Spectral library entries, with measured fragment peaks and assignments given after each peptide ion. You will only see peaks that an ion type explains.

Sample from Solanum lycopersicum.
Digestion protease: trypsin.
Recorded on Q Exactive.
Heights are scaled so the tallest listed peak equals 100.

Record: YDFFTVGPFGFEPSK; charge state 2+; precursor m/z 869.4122
120.081 | 95 imm F
129.102 | 5 y1-H2O
130.086 | 2 y1-NH3
136.076 | 35 imm Y
147.113 | 9 y1
173.129 | 4 internal-TV-CO
183.113 | 6 internal-TV-H2O
201.124 | 5 internal-TV
231.114 | 6 internal-FT-H2O
234.145 | 10 y2
235.108 | 4 internal-DF-CO
249.123 | 6 internal-FT
251.102 | 12 a2
263.102 | 7 internal-DF
267.149 | 17 internal-FF-CO
279.098 | 56 b2
295.144 | 9 internal-FF
302.150 | 5 internal-GPF
313.188 | 5 y3-H2O
331.198 | 48 y3
378.181 | 17 internal-FFT-H2O
396.192 | 6 internal-FFT
398.172 | 4 a3
410.173 | 3 internal-DFF
426.166 | 28 b3
442.231 | 16 y4-H2O
460.242 | 14 y4
461.204 | 5 internal-FEPS
578.260 | 10 internal-PFGFE
656.273 | 7 b5-H2O
664.329 | 19 y6
811.401 | 4 y7
908.449 | 33 y8
947.468 | 5 y9-H2O
965.473 | 100 y9
1064.541 | 29 y10
1165.587 | 29 y11
1312.656 | 15 y12
Confidence: 99%

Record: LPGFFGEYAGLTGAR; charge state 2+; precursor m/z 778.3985
120.081 | 28 imm F
127.086 | 2 internal-PG-CO
136.076 | 15 imm Y
155.081 | 34 internal-PG
175.119 | 10 y1
183.149 | 19 a2
211.145 | 13 b2
268.166 | 11 b3
302.150 | 39 internal-PGF
303.177 | 3 y3
387.239 | 27 a4
404.225 | 4 y4
415.235 | 8 b4
449.220 | 11 internal-PGFF
517.315 | 2 y5
574.334 | 22 y6
635.279 | 3 internal-PGFFGE
645.370 | 23 y7
712.849 | 3 y14-H2O++
721.857 | 31 y14++
808.432 | 42 y8
937.471 | 20 y9
994.494 | 100 y10
1141.564 | 79 y11
1288.635 | 18 y12
1345.655 | 62 y13
1442.710 | 10 y14
Confidence: 99%